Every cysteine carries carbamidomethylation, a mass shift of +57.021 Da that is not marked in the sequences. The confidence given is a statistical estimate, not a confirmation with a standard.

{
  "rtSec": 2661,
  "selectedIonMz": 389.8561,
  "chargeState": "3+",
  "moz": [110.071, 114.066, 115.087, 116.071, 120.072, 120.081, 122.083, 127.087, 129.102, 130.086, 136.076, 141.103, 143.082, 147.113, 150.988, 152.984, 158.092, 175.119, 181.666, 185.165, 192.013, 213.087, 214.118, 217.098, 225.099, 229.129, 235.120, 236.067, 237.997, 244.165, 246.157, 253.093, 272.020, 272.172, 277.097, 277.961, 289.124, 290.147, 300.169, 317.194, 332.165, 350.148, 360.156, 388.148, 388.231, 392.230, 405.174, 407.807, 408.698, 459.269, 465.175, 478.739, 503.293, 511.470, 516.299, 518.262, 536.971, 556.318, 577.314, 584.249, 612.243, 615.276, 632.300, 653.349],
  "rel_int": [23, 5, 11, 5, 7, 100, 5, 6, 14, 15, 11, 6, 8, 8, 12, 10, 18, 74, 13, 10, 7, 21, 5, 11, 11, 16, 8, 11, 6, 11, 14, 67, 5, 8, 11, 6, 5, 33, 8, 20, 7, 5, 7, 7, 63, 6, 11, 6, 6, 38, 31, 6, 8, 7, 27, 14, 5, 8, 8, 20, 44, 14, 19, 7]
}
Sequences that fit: {"DHPDFPAAAAR": 0.99}
Matched intensity: 61% | Backbone bonds with an ion: 9 of 10 | Protein's organism: Mycobacterium tuberculosis | Precursor neutral mass: 1166.546 Da | Order not shown by the fragments: D1-H2
Fragment matches: 120.081 (immonium F) | 175.119 (y1) | 253.093 (b2) | 388.231 (y4) | 612.243 (b5) | 459.269 (y5) | 465.175 (b4) | 110.071 (immonium H) | 213.087 (internal PD) | 584.249 (a5) | 317.194 (y3) | 158.092 (y1-NH3) | 229.129 (y2-NH3) | 246.157 (y2) | 115.087 (internal AA-CO) | 225.099 (a2) | 143.082 (internal AA) | 300.169 (y3-NH3) | 235.120 (internal HP) | 556.318 (y6) | 360.156 (internal PDF) | 350.148 (b3) | 214.118 (internal AAA)

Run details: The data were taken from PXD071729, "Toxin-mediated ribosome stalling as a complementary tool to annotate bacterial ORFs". The biological source of the sample is Mycobacterium tuberculosis H37Rv. Digested with trypsin. Mass spectrometer: Orbitrap Eclipse.